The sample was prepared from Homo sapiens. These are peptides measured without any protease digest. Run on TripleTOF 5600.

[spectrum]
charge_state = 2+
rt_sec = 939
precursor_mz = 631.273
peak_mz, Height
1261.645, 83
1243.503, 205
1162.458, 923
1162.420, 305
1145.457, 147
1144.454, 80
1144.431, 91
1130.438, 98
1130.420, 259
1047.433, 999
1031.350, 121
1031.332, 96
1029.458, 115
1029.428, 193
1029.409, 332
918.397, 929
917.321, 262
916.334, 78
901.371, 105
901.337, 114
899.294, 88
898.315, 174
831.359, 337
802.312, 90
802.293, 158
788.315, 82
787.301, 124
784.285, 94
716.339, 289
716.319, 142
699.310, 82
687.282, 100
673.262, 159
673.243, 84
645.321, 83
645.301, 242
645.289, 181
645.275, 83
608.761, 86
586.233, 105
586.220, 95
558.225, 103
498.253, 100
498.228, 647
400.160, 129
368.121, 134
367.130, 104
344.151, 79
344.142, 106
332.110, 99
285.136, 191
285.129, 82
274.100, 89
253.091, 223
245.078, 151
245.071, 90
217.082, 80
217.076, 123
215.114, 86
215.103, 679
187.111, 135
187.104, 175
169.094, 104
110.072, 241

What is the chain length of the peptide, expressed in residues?
11 residues long.

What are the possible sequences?
VDESDAFHDNL
Probability: 99%

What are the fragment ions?
110.072 = H immonium; 187.111 = a2; 215.103 = b2; 217.082 = int. ES; 245.078 = int. DE; 253.091 = int. HD; 285.136 = int. FH; 332.110 = int. DES; 344.142 = b3; 400.160 = int. FHD; 498.228 = y4; 645.301 = y5; 699.310 = y6-17; 716.339 = y6; 831.359 = y7; 901.371 = b8; 918.397 = y8; 1029.428 = y9-18; 1047.433 = y9; 1130.438 = b10; 1144.454 = y10-18; 1145.457 = y10-17; 1162.458 = y10

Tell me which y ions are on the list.
y4, y5, y6, y7, y8, y9 and y10.

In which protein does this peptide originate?
Serglycin (SRGN, P10124), residues 123 to 133.